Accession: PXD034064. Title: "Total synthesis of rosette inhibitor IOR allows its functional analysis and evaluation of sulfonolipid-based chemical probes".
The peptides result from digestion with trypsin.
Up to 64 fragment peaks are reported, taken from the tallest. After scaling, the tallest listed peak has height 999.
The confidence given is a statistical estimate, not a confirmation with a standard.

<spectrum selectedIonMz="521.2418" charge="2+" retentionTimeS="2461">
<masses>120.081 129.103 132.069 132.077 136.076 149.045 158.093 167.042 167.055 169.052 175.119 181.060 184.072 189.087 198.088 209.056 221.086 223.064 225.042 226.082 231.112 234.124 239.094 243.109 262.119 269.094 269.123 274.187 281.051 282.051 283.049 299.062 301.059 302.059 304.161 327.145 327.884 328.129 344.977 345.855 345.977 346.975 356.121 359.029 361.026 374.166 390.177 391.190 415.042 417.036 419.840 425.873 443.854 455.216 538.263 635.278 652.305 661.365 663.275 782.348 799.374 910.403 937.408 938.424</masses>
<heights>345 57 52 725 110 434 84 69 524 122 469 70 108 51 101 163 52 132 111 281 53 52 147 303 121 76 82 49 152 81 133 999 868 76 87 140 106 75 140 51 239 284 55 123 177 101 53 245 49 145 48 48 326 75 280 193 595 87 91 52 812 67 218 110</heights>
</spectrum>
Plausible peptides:
1. NQFNFSER - confident
PTMs: none | Chemical formula: C45H64N14O15 | Monoisotopic mass: 1040.4676 Da | Precursor error: +1.4 ppm | Share of listed intensity explained: 33% | Backbone bonds with an ion: 6 of 7 | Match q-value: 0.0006 | Organism: Salpingoeca rosetta | Neutral mass: 1040.469 Da
What each peak is:
175.119	y1
304.161	y2
391.190	y3
538.263	y4
652.305	y5
799.374	y6
243.109	b2
390.177	b3
158.093	y1-NH3
374.166	y3-NH3
635.278	y5-NH3
782.348	y6-NH3
910.403	y7-NH3
455.216	y7-H2O 2+
226.082	b2-NH3
120.081	F immonium